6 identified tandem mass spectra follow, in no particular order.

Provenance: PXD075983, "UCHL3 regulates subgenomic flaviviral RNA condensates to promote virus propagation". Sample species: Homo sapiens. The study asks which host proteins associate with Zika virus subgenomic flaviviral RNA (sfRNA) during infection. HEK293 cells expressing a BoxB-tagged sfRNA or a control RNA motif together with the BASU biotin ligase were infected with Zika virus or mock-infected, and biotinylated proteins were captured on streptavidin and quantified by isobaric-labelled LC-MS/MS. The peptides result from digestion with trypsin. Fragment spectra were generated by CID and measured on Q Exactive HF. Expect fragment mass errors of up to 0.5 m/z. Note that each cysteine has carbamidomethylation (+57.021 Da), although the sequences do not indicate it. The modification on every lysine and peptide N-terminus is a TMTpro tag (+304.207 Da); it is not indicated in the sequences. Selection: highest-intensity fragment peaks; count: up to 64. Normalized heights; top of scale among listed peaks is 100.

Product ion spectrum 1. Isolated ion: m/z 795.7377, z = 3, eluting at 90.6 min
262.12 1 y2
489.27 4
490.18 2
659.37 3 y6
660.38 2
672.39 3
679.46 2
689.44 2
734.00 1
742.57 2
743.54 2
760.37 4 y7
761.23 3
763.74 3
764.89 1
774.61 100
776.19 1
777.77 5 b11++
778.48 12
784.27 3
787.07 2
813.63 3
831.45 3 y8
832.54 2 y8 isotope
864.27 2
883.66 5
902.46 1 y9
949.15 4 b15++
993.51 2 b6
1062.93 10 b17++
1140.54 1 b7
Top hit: DSQQTEFTQNAATGLNISR
ID confidence: 90%
Monoisotopic mass: 2384.1893 Da
Measured neutral mass: 2384.191 Da

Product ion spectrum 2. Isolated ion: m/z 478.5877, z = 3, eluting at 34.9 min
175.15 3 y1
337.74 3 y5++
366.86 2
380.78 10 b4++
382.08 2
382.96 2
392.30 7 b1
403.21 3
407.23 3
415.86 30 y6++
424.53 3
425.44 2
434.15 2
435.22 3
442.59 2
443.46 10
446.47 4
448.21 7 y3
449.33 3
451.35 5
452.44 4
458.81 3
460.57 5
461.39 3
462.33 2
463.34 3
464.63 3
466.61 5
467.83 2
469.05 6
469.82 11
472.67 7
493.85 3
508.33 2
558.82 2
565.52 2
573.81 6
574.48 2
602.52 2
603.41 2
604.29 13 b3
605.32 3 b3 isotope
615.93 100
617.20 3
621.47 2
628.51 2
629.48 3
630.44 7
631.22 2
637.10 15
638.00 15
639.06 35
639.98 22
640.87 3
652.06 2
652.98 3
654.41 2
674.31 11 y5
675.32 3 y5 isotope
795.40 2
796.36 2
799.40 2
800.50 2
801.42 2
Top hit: SPDRPECIR
ID confidence: 95%
Monoisotopic mass: 1432.7417 Da
Measured neutral mass: 1432.741 Da

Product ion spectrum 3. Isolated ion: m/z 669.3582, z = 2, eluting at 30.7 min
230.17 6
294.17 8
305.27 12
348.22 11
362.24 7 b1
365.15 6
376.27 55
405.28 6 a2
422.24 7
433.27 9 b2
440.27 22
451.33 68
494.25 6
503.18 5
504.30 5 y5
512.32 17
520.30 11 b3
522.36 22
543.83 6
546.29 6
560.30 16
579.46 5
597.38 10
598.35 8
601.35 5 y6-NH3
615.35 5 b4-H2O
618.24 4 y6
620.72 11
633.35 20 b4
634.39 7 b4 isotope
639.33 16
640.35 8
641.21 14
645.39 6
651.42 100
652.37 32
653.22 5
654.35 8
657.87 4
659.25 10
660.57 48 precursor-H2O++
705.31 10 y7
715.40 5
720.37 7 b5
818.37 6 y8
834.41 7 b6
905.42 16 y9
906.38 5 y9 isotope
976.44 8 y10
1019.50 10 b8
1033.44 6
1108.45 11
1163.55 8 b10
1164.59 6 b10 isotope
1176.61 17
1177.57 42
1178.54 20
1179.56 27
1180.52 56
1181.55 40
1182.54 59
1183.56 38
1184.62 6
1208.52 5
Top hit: GASLSNGQGSR
ID confidence: 90%
Monoisotopic mass: 1336.7020 Da
Measured neutral mass: 1336.702 Da

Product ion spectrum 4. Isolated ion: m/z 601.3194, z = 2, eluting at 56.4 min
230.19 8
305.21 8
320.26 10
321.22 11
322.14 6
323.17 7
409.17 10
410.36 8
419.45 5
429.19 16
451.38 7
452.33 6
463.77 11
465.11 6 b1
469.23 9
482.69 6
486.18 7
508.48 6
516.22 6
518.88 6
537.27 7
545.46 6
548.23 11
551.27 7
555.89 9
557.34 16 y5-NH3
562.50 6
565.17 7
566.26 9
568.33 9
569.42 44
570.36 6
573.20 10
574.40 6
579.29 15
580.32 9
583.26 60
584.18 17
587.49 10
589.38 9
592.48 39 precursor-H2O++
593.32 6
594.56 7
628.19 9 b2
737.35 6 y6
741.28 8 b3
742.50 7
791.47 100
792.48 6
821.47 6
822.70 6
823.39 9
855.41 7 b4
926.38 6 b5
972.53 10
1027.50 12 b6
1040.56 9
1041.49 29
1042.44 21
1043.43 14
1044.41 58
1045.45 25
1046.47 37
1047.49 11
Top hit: CYLNATR
ID confidence: 90%
Monoisotopic mass: 1200.6246 Da
Measured neutral mass: 1200.624 Da

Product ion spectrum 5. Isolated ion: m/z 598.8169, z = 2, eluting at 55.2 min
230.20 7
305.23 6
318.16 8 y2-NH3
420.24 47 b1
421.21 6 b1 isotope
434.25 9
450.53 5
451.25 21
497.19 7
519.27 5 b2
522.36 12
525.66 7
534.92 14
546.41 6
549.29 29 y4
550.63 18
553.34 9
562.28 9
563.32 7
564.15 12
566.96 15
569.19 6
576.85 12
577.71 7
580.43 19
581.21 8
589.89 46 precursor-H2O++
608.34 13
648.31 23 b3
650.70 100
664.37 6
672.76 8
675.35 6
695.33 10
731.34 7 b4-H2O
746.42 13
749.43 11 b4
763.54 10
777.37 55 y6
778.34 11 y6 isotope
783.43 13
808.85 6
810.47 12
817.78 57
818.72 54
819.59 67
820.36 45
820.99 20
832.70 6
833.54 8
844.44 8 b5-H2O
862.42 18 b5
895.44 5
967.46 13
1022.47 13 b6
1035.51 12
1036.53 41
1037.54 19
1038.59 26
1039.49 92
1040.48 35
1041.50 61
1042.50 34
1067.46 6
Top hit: DVETICR
ID confidence: 98%
Monoisotopic mass: 1195.6192 Da
Measured neutral mass: 1195.619 Da

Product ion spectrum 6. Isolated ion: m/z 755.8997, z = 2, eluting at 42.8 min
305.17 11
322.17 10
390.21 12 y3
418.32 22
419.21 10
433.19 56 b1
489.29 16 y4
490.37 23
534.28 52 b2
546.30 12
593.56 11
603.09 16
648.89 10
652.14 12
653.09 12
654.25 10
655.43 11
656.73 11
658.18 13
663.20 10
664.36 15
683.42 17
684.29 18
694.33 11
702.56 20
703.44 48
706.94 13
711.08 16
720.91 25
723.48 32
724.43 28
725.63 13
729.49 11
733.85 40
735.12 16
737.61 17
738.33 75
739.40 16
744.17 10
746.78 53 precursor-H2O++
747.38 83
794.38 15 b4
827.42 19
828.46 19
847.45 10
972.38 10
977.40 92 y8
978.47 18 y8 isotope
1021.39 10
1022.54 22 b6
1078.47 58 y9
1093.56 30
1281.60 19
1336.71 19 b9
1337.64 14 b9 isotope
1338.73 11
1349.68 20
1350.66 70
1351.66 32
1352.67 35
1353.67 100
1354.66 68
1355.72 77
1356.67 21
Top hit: QTPYNNVQSR
ID confidence: 99%
Monoisotopic mass: 1509.7860 Da
Measured neutral mass: 1509.785 Da